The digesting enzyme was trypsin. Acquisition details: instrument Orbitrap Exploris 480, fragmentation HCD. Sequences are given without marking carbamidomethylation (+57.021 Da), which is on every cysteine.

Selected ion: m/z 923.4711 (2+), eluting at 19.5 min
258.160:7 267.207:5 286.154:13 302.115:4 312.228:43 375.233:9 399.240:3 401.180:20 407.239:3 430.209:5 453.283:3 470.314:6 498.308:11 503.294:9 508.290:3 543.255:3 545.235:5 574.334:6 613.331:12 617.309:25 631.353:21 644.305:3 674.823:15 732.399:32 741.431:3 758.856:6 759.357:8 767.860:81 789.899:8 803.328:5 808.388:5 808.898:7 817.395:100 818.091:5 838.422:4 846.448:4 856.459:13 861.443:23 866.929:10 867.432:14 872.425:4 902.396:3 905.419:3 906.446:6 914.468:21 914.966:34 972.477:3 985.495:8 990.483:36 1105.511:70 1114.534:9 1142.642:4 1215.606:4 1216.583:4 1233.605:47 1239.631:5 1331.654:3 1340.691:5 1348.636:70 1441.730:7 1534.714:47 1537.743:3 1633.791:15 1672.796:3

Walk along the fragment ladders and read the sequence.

Neutral mass 1844.928 Da (precursor m/z 923.4711, 2+).

Beginning at water plus a proton (19.018), read the y ions from the C-terminus:
y 375.233: +356.215 = residues left unassigned
y 503.294: +128.061 = Q
y 574.334: +71.040 = A
y 631.353: +57.019 = G
y 732.399: +101.046 = T
y 861.443: +129.044 = E
y 990.483: +129.040 = E
y 1105.511: +115.028 = D
y 1233.605: +128.094 = K
y 1348.636: +115.031 = D
y 1534.714: +186.078 = W
y 1633.791: +99.077 = V
MH+ minus the last y ion: 212.14 = a gap that may be L/I + V (this step gives no order)

b fragments, read from the N-terminus, starting with one proton (1.007):
b 312.228: +311.221 = residues left unassigned
b 498.308: +186.080 = W
b 613.331: +115.023 = D
b 741.431: +128.100 = K
b 856.459: +115.028 = D
b 985.495: +129.036 = E
b 1114.534: +129.039 = E

That gives [212.14 Da]VWDKDEETGAQ[356.215 Da]; these steps do not settle the rest.

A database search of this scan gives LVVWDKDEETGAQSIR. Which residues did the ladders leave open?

Gap 212.14 -> LV (212.152)
Gap 356.215 -> SIR (356.217)
The whole peptide comes to 1844.927 Da, against 1844.928 measured.

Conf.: confident
Fragment matches:
  258.160 int. VW-CO
  286.154 int. VW
  302.115 int. WD
  312.228 b3
  375.233 y3
  401.180 int. VWD
  430.209 int. WDK
  470.314 a4
  498.308 b4
  503.294 y4
  545.235 int. WDKD
  574.334 y5
  613.331 b5
  617.309 y11^2
  631.353 y6
  674.823 y12^2
  732.399 y7
  741.431 b6
  758.856 y13-H2O^2
  759.357 y13-NH3^2
  767.860 y13^2
  808.388 y14-H2O^2
  817.395 y14^2
  856.459 b7
  861.443 y8
  866.929 y15^2
  867.432 y15^2+i
  914.468 p-H2O^2
  914.966 p-NH3^2
  972.477 y9-H2O
  985.495 b8
  990.483 y9
  1105.511 y10
  1114.534 b9
  1215.606 b10
  1216.583 y11-NH3
  1233.605 y11
  1348.636 y12
  1534.714 y13
  1633.791 y14